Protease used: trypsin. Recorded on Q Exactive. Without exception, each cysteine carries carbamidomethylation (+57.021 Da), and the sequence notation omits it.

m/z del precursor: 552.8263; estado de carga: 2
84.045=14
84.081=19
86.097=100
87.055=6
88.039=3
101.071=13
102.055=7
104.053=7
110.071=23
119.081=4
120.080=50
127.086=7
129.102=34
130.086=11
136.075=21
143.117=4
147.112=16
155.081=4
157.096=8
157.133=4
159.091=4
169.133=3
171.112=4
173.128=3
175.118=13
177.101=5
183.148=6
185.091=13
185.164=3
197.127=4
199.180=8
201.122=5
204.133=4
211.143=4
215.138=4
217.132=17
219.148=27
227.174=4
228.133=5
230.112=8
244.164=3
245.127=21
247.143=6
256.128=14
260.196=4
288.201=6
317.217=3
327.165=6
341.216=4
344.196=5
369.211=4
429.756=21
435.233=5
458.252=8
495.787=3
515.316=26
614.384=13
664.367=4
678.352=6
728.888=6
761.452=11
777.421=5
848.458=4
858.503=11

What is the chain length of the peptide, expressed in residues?
10 residues in total.

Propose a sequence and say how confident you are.
1) FVPFVPTGIK (99%)

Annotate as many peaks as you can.
84.081	imm(K-NH3)
86.097	imm(L/I)
120.080	imm(F)
129.102	y1-H2O
130.086	y1-NH3
143.117	int. GI-CO
147.112	y1
169.133	int. VP-CO
171.112	int. GI
197.127	int. VP
217.132	int. PF-CO
219.148	a2
245.127	int. PF
247.143	b2
256.128	int. PTG
260.196	y2
317.217	y3
344.196	b3
369.211	int. PTGI
429.756	y8^2
515.316	y5
614.384	y6
761.452	y7
858.503	y8

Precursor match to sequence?
The error is +0.1 ppm, given a calculated m/z of 552.8262.